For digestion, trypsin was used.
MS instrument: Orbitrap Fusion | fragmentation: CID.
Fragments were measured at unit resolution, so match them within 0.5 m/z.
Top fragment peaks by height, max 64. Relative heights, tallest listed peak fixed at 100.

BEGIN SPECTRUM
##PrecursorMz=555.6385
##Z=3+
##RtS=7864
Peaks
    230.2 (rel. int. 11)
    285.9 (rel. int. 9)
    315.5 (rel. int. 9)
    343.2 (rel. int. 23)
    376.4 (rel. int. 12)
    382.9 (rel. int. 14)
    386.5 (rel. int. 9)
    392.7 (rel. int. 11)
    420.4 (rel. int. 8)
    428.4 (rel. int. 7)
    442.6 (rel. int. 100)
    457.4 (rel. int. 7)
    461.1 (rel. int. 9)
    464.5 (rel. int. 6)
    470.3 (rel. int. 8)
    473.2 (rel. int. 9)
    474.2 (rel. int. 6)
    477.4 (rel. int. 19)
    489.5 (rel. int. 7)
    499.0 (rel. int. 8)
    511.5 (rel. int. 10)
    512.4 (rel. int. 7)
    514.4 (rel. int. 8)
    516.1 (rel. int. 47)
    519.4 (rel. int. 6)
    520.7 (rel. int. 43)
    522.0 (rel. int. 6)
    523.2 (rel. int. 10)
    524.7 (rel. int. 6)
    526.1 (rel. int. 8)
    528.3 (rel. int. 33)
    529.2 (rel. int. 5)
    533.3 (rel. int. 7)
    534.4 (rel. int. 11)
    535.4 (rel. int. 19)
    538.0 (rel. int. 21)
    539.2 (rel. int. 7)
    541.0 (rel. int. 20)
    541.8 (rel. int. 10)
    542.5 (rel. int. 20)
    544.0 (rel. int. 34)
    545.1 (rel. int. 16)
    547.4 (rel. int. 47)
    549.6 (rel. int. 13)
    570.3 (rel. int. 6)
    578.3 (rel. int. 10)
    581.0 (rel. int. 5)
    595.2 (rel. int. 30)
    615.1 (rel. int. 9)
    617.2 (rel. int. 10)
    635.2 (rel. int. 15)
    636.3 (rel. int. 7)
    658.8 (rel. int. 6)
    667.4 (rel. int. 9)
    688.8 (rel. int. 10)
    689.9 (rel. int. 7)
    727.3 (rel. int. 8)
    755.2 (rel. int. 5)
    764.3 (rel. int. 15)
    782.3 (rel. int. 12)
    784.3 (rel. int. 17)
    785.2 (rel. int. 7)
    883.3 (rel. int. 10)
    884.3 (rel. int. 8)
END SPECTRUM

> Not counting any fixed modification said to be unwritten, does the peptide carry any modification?
Yes (a TMT 6/10/11-plex tag on the N-terminus).

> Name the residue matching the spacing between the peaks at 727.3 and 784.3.
It works out to 57.0, which fits glycine (G) (residue mass 57.0).

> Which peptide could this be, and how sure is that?
(tmt)-MLPGVGVFGTGSSAR, confident, 99%

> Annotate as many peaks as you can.
b7^2 (442.6) | b8^2 (516.1) | y11^2 (519.4) | b9-H2O^2 (535.4) | b9^2 (544.0) | y12^2 (547.4) | parent-H2O^3 (549.6) | y6 (578.3) | b10^2 (595.2) | y7 (635.2) | y7 M+1 (636.3) | b5 (727.3) | y8 (782.3) | b6 (784.3) | b6 M+1 (785.2) | b7 (883.3)

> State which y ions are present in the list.
y6, y7, y8, y11 and y12.

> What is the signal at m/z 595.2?
The signal at m/z 595.2 is annotated b10^2: the first 10 residues (MLPGVGVFGT), charge 2+.

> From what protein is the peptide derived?
Glucose-fructose oxidoreductase domain-containing protein 2 (GFOD2, Q3B7J2), residues 3 to 17.

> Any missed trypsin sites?
Count: 0.